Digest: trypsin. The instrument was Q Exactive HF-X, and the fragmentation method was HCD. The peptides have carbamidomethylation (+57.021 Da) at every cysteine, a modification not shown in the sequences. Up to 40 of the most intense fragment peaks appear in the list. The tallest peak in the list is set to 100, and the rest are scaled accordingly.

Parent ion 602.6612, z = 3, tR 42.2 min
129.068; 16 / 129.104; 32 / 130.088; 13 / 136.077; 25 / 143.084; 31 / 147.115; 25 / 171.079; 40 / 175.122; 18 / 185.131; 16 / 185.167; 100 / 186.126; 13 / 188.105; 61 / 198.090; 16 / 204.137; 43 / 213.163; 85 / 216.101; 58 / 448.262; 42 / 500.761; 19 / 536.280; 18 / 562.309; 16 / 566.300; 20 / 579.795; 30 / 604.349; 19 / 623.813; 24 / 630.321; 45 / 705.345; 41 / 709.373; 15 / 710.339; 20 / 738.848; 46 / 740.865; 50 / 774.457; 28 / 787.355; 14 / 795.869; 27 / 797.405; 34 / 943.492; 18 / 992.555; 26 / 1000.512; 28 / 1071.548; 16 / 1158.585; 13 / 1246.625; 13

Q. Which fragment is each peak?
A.
ion	m/z
y1 +R	175.12
y5	604.35
y7 +GI	774.46
y11++	566.30
y12 +D	1246.63
y12++	623.81
y13++ +Y	705.35
y14++ +A	740.87
y15++ +I	797.41
b2 +VL	213.16
a2	185.17
imm(Y)	136.08

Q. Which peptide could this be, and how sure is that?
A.
1. VLIAYDGDNAGIEATKR (99%)

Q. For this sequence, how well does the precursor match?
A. The m/z should be 602.6513 in theory, so the error is +16.5 ppm.

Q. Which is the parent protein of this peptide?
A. DNA primase (dnaG, A0A7Z8G463, Carnobacterium divergens), residues 313 to 329 (shared; other genes: 1).

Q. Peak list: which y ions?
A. y1, y5, y7, y11, y12, y13, y14 and y15.

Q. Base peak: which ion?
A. The peak at m/z 185.167 is a2: the first 2 residues (VL), charge 1+, minus CO.